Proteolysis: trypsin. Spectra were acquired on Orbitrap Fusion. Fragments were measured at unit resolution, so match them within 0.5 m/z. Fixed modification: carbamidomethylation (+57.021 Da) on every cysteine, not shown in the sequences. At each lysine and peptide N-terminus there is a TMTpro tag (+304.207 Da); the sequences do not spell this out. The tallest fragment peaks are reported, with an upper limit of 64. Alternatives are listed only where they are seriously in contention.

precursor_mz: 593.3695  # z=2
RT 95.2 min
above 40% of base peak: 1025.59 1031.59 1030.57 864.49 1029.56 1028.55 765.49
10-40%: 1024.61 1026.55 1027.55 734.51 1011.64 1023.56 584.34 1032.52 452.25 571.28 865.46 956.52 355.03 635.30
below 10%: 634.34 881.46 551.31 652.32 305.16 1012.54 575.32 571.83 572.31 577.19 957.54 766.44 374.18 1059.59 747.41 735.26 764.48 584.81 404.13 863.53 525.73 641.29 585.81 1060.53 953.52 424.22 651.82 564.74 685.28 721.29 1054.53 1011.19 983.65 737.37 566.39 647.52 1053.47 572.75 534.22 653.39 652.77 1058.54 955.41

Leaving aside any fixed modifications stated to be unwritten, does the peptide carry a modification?
The answer is no.

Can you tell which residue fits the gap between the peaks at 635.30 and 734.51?
Gap 99.21: valine (V), residue mass 99.07.

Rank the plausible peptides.
FVTLVFR
Certainty: 99%
Other contenders: none close

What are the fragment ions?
[(864.49, "b(5)"), (765.49, "b(4)"), (734.51, "y(6)"), (1011.64, "b(6)"), (584.34, "precursor-H2O++"), (452.25, "b(1)"), (865.46, "b(5) isotope"), (635.30, "y(5)"), (634.34, "b(3)-H2O"), (551.31, "b(2)"), (652.32, "b(3)"), (305.16, "y(2)-NH3"), (1012.54, "b(6) isotope"), (766.44, "b(4) isotope"), (747.41, "b(4)-H2O"), (404.13, "y(3)-NH3"), (424.22, "a(1)")]

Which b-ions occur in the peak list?
b1, b2, b3, b4, b5 and b6.